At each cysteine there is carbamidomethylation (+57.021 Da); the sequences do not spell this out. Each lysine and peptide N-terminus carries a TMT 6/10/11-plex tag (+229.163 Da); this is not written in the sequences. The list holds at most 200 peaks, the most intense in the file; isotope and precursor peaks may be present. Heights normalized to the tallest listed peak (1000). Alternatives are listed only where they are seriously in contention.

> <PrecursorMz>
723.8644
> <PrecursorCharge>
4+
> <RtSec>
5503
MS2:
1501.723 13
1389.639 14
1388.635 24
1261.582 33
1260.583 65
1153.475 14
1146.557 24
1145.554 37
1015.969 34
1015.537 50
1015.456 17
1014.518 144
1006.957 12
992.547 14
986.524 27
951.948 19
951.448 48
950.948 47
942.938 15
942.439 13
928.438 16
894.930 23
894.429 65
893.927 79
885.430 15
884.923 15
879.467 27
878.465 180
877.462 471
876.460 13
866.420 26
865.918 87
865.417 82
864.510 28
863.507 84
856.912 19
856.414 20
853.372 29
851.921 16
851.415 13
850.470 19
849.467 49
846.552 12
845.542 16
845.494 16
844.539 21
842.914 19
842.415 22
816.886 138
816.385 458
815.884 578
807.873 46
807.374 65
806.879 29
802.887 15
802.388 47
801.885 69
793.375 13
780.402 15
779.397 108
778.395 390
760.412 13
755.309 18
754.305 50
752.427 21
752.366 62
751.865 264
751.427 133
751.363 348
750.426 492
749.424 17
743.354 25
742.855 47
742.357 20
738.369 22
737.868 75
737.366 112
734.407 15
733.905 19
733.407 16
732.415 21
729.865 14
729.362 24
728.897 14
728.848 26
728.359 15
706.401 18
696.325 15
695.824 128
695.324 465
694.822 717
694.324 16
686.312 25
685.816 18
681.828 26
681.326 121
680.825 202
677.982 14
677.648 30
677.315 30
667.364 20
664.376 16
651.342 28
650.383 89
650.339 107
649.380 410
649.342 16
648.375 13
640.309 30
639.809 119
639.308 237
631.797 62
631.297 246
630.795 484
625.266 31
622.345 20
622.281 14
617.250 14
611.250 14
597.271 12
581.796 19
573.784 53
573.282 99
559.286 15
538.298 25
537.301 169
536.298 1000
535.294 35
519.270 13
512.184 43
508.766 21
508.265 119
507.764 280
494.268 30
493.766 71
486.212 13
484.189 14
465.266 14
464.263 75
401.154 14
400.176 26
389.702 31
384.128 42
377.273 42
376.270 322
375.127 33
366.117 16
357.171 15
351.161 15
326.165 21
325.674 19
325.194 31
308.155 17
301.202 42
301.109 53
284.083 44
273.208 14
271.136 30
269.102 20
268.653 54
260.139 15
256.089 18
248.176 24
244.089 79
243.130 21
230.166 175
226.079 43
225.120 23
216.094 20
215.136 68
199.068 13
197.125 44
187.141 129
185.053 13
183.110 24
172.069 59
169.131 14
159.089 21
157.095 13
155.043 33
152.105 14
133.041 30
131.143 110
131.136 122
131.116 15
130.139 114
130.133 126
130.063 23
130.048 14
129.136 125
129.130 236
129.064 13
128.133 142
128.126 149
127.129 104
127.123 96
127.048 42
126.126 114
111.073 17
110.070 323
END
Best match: AYWQVHMDQLEVGNELTLCK
Estimated confidence: confident, 99%
Calculated monoisotopic mass: 2891.4716 Da | Mass error: -14.9 ppm | Backbone bonds with an ion: 19 of 19 | Residues the ladder does not order: none
Peak assignments: 376.270 y1, 536.298 y2, 268.653 y2^2, 649.380 y3, 325.194 y3^2, 750.426 y4, 863.507 y5, 992.547 y6, 301.202 b1, 464.263 b2, 650.339 b3, 778.395 b4, 877.462 b5, 1014.518 b6, 507.764 b6^2, 1145.554 b7, 573.282 b7^2, 1260.583 b8, 630.795 b8^2, 1388.635 b9, 694.822 b9^2, 1501.723 b10, 751.363 b10^2, 815.884 b11^2, 865.417 b12^2, 893.927 b13^2, 950.948 b14^2, 519.270 y2-NH3, 260.139 y2-NH3^2, 732.415 y4-H2O, 845.494 y5-H2O, 622.281 b8-NH3^2, 685.816 b9-H2O^2, 686.312 b9-NH3^2, 742.357 b10-H2O^2, 742.855 b10-NH3^2, 806.879 b11-H2O^2, 807.374 b11-NH3^2, 856.414 b12-H2O^2, 884.923 b13-H2O^2, 942.439 b14-NH3^2, 1006.957 b15-NH3^2, 273.208 a1, 622.345 a3, 849.467 a5, 986.524 a6, 157.095 int(VG), 172.069 int(GN), 187.141 int(LT-CO), 197.125 int(LT-H2O), 215.136 int(LT), 216.094 int(DQ-CO), 225.120 int(LE-H2O), 243.130 int(LE), 244.089 int(DQ), 269.102 int(HM), 271.136 int(VGN), 301.109 int(GNE), 357.171 int(DQL), 375.127 int(MDQ), 384.128 int(HMD), 400.176 int(EVGN), 486.212 int(DQLE), 512.184 int(HMDQ), 110.070 imm. H, 133.041 imm. C(cam), 159.089 imm. W, 230.166 intact tag, 126.126 reporter ion, 127.123 reporter ion, 127.129 reporter ion, 128.126 reporter ion, 128.133 reporter ion, 129.130 reporter ion, 129.136 reporter ion, 130.133 reporter ion, 130.139 reporter ion, 131.136 reporter ion, 131.143 reporter ion, 111.073 imm. H iso1, 377.273 y1 iso1, 465.266 b2 iso1, 508.265 b6^2 iso1, 508.766 b6^2 iso2, 537.301 y2 iso1, 573.784 b7^2 iso1, 631.297 b8^2 iso1, 631.797 b8^2 iso2, 650.383 y3 iso1, 651.342 b3 iso1, 695.324 b9^2 iso1, 695.824 b9^2 iso2, 696.325 b9^2 iso3, 743.354 b10-NH3^2 iso1, 751.427 y4 iso1, 751.865 b10^2 iso1, 752.366 b10^2 iso2, 752.427 y4 iso2, 779.397 b4 iso1, 780.402 b4 iso2, 807.873 b11-NH3^2 iso1, 816.385 b11^2 iso1, 816.886 b11^2 iso2, 850.470 a5 iso1, 856.912 b12-H2O^2 iso1, 864.510 y5 iso1, 865.918 b12^2 iso1, 866.420 b12^2 iso2, 878.465 b5 iso1, 879.467 b5 iso2, 885.430 b13-H2O^2 iso1, 894.429 b13^2 iso1, 894.930 b13^2 iso2, 942.938 b14-NH3^2 iso1, 951.448 b14^2 iso1, 951.948 b14^2 iso2, 1146.557 b7 iso1, 1261.582 b8 iso1, 1389.639 b9 iso1

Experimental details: This one is from Mus musculus. Conditions of this sample: run type: fraction series; material: striatum; mixed conditions: vehicle + L-dopa and sitagliptin + L-dopa; fraction: fraction 07. The sample was digested using trypsin. The instrument in this experiment was Orbitrap Exploris 240; ions were fragmented by HCD.